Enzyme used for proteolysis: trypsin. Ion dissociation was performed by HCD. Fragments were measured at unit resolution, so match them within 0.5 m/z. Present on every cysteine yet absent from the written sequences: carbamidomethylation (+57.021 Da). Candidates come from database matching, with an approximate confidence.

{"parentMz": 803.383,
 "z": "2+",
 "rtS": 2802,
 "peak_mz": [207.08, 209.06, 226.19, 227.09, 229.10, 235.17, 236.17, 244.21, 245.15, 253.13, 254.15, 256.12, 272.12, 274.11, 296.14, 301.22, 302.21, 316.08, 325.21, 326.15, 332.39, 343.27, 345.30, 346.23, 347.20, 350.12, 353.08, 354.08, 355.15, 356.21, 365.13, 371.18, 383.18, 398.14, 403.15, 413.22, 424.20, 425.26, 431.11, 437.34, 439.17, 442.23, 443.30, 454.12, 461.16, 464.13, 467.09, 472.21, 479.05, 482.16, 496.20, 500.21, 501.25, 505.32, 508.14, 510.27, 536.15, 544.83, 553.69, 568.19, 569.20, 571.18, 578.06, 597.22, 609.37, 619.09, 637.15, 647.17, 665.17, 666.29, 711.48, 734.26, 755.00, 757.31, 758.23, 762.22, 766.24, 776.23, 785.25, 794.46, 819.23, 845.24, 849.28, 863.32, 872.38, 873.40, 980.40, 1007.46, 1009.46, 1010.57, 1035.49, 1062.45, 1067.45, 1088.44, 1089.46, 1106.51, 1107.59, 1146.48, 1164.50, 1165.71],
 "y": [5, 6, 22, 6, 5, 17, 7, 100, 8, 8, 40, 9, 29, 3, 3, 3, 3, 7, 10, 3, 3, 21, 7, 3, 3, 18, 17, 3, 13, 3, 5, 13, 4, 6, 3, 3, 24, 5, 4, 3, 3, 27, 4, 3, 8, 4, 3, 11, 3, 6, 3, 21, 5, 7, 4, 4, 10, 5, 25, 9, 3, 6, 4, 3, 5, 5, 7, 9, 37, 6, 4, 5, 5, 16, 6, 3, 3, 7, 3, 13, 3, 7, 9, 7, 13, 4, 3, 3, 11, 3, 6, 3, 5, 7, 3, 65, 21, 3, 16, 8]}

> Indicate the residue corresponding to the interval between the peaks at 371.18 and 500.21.
They sit 129.03 apart, and that matches glutamate (E) (residue mass 129.04).

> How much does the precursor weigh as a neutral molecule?
That works out to 1604.751 Da: (m/z − 1.00728) × 2.

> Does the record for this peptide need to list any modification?
No.

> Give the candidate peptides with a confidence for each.
1. PSSVEPHDWEPTPK (secure)

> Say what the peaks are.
{"y2-H2O": 226.19, "y2 or a3": 244.21, "b3-H2O": 254.15, "b3": 272.12, "a4": 343.27, "y3": 345.30, "b4-H2O": 353.08, "b4-H2O iso1": 354.08, "b4": 371.18, "y4-H2O": 424.20, "y4": 442.23, "y4 iso1": 443.30, "a5": 472.21, "b5-H2O": 482.16, "b5": 500.21, "b5 iso1": 501.25, "y9^2": 553.69, "b6": 597.22, "b7": 734.26, "y6": 757.31, "y6 iso1": 758.23, "precursor-H2O^2": 794.46, "b8": 849.28, "y7": 872.38, "y7 iso1": 873.40, "a9": 1007.46, "y8": 1009.46, "y8 iso1": 1010.57, "b9": 1035.49, "y9": 1106.51, "y9 iso1": 1107.59, "b10-H2O": 1146.48, "b10": 1164.50}

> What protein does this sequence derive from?
High-affinity zinc uptake system protein ZnuA (znuA, O34966), residues 65 to 78.

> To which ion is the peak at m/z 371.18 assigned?
It is b4 at m/z 371.18: the first 4 residues (PSSV), charge 1+.